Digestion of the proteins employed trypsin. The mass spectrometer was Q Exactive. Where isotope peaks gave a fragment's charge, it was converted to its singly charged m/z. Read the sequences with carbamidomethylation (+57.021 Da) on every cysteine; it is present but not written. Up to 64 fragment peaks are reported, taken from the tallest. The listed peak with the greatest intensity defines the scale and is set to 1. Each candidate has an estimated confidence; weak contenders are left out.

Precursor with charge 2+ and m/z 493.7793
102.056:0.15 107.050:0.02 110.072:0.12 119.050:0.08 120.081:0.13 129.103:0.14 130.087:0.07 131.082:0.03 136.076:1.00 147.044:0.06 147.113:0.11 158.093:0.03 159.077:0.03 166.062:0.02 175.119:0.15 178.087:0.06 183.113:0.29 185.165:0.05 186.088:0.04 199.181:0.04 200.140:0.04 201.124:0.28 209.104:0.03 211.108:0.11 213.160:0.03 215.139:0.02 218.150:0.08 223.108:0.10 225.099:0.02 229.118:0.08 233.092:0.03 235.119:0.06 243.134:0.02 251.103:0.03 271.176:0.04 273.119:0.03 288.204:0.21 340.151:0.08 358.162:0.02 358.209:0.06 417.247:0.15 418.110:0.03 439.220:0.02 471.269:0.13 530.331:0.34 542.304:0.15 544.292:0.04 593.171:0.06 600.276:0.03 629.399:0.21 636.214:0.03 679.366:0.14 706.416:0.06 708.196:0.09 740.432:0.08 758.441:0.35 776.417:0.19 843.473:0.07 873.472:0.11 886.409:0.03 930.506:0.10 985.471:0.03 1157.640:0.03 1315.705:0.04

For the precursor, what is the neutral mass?
In daltons, 985.544, from (m/z − 1.00728) × 2.

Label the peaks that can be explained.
{"175.119": "y1 +R", "288.204": "y2 +L", "417.247": "y3 +E", "530.331": "y4 +L", "629.399": "y5 +V", "758.441": "y6 +E", "229.118": "b2 +EV", "358.162": "b3 +E", "158.093": "y1-NH3", "271.176": "y2-NH3", "740.432": "y6-H2O", "211.108": "b2-H2O", "340.151": "b3-H2O", "439.220": "b4-H2O", "102.056": "a1", "201.124": "a2"}

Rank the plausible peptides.
EVEVLELR - 0.99